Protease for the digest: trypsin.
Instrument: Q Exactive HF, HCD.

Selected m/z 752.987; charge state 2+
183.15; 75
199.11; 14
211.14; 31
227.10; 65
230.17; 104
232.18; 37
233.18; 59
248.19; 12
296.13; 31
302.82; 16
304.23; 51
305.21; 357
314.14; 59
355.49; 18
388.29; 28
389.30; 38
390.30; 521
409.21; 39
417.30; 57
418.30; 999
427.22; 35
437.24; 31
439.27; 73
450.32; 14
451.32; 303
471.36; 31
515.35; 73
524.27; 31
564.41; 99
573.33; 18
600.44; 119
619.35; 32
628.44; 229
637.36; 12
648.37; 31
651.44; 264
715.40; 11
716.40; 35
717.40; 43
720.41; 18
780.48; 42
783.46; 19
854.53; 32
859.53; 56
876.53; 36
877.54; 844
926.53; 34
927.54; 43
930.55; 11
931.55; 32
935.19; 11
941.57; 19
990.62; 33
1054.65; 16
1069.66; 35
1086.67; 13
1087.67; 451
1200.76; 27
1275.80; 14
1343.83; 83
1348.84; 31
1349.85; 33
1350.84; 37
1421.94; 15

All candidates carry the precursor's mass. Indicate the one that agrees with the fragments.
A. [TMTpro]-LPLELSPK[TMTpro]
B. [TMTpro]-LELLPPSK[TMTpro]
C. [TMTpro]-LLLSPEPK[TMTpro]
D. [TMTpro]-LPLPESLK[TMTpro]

Option D. The counts of b and y ions that match are 9 for A, 4 for B, 4 for C and 14 for D.

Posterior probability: 99%
Labelled peaks: 183.15 = internal PL-28; 199.11 = internal PE-28; 211.14 = internal PL; 227.10 = internal PE; 296.13 = internal PES-18; 305.21 = whole tag; 314.14 = internal PES; 390.30 = a1; 418.30 = b1; 427.22 = internal LPES; 437.24 = internal PLPE; 439.27 = y5^2; 451.32 = y1; 515.35 = b2; 524.27 = internal PLPES; 564.41 = y2; 600.44 = a3; 628.44 = b3; 637.36 = internal PLPESL; 651.44 = y3; 780.48 = y4; 854.53 = b5; 859.53 = y5-18; 877.54 = y5; 941.57 = b6; 990.62 = y6; 1054.65 = b7; 1069.66 = y7-18; 1087.67 = y7